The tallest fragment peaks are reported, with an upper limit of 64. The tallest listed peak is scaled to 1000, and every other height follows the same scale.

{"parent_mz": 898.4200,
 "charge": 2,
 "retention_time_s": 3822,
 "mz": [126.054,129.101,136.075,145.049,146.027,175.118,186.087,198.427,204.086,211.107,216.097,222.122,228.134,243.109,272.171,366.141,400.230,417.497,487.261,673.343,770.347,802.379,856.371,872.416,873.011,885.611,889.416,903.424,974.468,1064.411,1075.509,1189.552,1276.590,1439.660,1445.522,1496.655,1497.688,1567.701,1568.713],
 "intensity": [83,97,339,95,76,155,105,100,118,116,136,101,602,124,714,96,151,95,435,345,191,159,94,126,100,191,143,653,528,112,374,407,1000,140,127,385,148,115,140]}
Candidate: LNAGYSNTATEWSQPR via the M+1 peak
Certainty: probable, 90%
Close rivals: none
Modifications: none
Molecular formula: C77H115N23O27
Theoretical neutral mass: 1793.8333 Da
Explained intensity: 79%
Bonds covered: 14 of 15
Protein match: WD repeat and HMG-box DNA-binding protein 1 (WDHD1, O75717)
Residues: 841-856
Species: Homo sapiens
Peak labels: immonium Y at 136.075, y(1)+ at 175.118, int(NA) at 186.087, b(2)-NH3+ at 211.107, int(NT) at 216.097, b(2)+ at 228.134, int(NAG) at 243.109, y(2)+ at 272.171, y(3)+ at 400.230, y(4)+ at 487.261, y(5)+ at 673.343, y(6)+ at 802.379, p-NH3++ at 889.416, y(7)+ at 903.424, y(8)+ at 974.468, y(9)+ at 1075.509, y(10)+ at 1189.552, y(11)+ at 1276.590, y(12)+ at 1439.660, y(13)+ at 1496.655, y(14)+ at 1567.701, y(14)+ M+1 at 1568.713

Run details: Source organism: Homo sapiens. Sample conditions: material: cultured cells; medium: RPMI 1640 with 10% fetal calf serum. Digestion was done with trypsin. Note that fragmentation was by HCD.